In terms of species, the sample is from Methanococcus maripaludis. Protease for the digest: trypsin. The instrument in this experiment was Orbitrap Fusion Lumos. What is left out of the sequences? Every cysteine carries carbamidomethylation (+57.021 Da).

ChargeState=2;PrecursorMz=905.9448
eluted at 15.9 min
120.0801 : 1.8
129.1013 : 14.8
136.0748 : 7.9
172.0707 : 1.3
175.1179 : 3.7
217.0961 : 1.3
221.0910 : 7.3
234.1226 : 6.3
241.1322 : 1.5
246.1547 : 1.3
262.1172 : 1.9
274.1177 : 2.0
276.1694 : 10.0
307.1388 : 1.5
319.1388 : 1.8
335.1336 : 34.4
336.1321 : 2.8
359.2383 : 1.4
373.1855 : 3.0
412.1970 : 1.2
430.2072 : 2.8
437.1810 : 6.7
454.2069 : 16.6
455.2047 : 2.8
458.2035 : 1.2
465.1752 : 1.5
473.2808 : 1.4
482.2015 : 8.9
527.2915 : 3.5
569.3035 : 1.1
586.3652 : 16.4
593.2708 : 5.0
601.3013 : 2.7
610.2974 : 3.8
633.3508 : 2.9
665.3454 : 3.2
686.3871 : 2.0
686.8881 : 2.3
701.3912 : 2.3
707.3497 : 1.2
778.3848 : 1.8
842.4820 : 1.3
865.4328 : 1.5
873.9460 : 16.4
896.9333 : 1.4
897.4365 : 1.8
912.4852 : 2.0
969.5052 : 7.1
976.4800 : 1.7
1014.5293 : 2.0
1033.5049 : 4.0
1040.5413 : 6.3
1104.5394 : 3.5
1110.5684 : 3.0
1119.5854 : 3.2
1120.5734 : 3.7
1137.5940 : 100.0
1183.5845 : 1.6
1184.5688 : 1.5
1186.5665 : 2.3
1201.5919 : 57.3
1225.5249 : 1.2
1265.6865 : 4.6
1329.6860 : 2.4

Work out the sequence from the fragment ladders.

The precursor ion at m/z 905.9448 carries charge 2+, so its neutral mass is 1809.875 Da.

From the C-terminus, the y series, with water plus one proton (19.018) as its origin:
y1 175.1179: +156.1001 = R
y2 246.1547: +71.0368 = A
y3 359.2383: +113.0836 = L/I
y4 473.2808: +114.0425 = N
y5 586.3652: +113.0844 = L/I
y6 701.3912: +115.0260 = D
y? 976.4800: +275.0888 = maybe M(+15.99) + Q; order not shown
y? 1033.5049: +57.0249 = G
y? 1104.5394: +71.0345 = A
y? 1201.5919: +97.0525 = P
y? 1329.6860: +128.0941 = K
Step from the last y ion to MH+: 481.20 = a gap, left open

b ions, from the N-terminus, starting at a proton (1.007):
b2 221.0910: +220.0837 = maybe G + Y; order not shown
b3 335.1336: +114.0426 = N
b4 482.2015: +147.0679 = F
b5 610.2974: +128.0959 = K
b6 707.3497: +97.0523 = P
b7 778.3848: +71.0351 = A
b? 1225.5249: +447.1401 = a gap, left open

Partial sequence: (220.0837 Da)NFKPAG(275.0888 Da)DLNLAR. L is written for L/I.

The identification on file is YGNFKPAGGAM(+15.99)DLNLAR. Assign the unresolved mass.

The gap of 220.0837 is YG, calculated 220.085.
The gap of 275.0888 is GAM(+15.99), calculated 275.094.
Whole peptide: calculated 1809.883 Da, measured 1809.875.

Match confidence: 99%
Assigned peaks:
* 1137.5940 = y12-CH4SO
* 1201.5919 = y12
* 335.1336 = b3
* 454.2069 = a4
* 873.9460 = precursor-CH4SO^2
* 586.3652 = y5
* 276.1694 = internal FK
* 482.2015 = b4
* 136.0748 = imm. Y
* 221.0910 = b2
* 969.5052 = y10-CH4SO
* 234.1226 = internal NF-CO
* 1040.5413 = y11-CH4SO
* 593.2708 = b5-NH3
* 1265.6865 = y13-CH4SO
* 1033.5049 = y10
* 610.2974 = b5
* 175.1179 = y1
* 1104.5394 = y11
* 665.3454 = y13^2
* 633.3508 = y13-CH4SO^2
* 601.3013 = y12^2
* 1329.6860 = y13
* 701.3912 = y6
* 912.4852 = y9-CH4SO
* 262.1172 = internal NF
* 120.0801 = imm. F
* 897.4365 = precursor-NH3^2
* 319.1388 = internal GNF
* 778.3848 = b7
* 976.4800 = y9
* 1183.5845 = y12-H2O
* 307.1388 = a3
* 1184.5688 = y12-NH3
* 465.1752 = b4-NH3
* 473.2808 = y4
* 896.9333 = precursor-H2O^2
* 359.2383 = y3
* 172.0707 = internal GN
* 246.1547 = y2
* 707.3497 = b6
* 1225.5249 = b12
* 569.3035 = y12-CH4SO^2